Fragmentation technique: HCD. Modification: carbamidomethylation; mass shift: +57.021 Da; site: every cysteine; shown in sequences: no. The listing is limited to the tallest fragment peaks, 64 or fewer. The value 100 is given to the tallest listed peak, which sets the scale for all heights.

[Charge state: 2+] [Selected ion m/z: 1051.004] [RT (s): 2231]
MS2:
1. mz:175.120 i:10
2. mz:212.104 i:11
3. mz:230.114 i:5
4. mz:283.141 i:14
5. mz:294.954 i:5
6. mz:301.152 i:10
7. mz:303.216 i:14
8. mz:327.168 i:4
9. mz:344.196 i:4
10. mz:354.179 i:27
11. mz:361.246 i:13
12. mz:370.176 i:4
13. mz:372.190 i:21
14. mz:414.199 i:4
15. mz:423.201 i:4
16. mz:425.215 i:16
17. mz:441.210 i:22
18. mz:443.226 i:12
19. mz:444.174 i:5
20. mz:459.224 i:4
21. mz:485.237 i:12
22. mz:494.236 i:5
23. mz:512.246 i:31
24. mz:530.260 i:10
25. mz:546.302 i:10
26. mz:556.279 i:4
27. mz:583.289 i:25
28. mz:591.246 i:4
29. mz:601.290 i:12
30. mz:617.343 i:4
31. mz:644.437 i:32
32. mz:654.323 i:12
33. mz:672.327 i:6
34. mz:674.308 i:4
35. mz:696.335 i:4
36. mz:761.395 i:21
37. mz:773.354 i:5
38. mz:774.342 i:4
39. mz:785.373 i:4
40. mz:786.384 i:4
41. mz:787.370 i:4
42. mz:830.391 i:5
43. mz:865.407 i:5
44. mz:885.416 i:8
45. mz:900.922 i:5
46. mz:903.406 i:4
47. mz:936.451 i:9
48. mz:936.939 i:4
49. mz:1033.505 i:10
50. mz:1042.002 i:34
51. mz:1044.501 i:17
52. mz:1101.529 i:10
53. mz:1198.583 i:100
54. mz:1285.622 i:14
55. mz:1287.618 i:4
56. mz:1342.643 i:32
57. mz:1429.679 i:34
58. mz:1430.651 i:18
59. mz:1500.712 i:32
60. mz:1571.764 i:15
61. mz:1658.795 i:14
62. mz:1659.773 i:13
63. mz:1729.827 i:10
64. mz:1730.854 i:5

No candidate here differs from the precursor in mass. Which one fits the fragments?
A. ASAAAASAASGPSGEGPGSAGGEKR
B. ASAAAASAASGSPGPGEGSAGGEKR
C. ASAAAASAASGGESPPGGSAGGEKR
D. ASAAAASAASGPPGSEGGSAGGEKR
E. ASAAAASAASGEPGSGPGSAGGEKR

B, peptide ASAAAASAASGSPGPGEGSAGGEKR. A count of matched b and y ions gives 25 for A, 27 for B, 23 for C, 23 for D and 23 for E.

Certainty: 99%
Annotation:
mz,ion
175.120,y1
303.216,y2
546.302,y5
617.343,y6
761.395,y8
1044.501,y11
1101.529,y12
1198.583,y13
1285.622,y14
1342.643,y15
1429.679,y16
1500.712,y17
1571.764,y18
786.384,y18^2
1658.795,y19
1729.827,y20
865.407,y20^2
900.922,y21^2
936.451,y22^2
230.114,b3
301.152,b4
372.190,b5
443.226,b6
530.260,b7
601.290,b8
672.327,b9
903.406,b12
212.104,b3-H2O
283.141,b4-H2O
354.179,b5-H2O
425.215,b6-H2O
512.246,b7-H2O
583.289,b8-H2O
654.323,b9-H2O
885.416,b12-H2O
344.196,a5
1042.002,precursor-H2O^2